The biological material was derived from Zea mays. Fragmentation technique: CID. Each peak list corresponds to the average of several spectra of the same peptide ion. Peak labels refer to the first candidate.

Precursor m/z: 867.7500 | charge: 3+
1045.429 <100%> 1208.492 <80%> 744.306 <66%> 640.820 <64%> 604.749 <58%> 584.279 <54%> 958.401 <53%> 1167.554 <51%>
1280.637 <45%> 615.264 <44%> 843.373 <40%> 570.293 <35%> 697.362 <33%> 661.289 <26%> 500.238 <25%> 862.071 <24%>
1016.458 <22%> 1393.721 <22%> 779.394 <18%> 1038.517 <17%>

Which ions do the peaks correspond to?
500.238 (y4); 615.264 (y5 +N(+0.98)); 744.306 (y6 +E); 843.373 (y7 +V); 958.401 (y8 +D); 1045.429 (y9 +S); 1208.492 (y10 +Y); 604.749 (y10^2); 661.289 (y11^2 +I); 1016.458 (y17^2); 570.293 (b5); 1038.517 (b9); 1167.554 (b10 +E); 584.279 (b10^2); 1280.637 (b11 +L); 640.820 (b11^2); 1393.721 (b12 +I); 697.362 (b12^2); 862.071 (precursor-NH3^3)

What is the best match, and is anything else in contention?
1. LTAFHPEIEELIYSDVEN(+0.98)SEHK [confident, 99%]

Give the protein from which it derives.
Sucrose synthase 1 (SH-1, P04712), residues 538 to 559.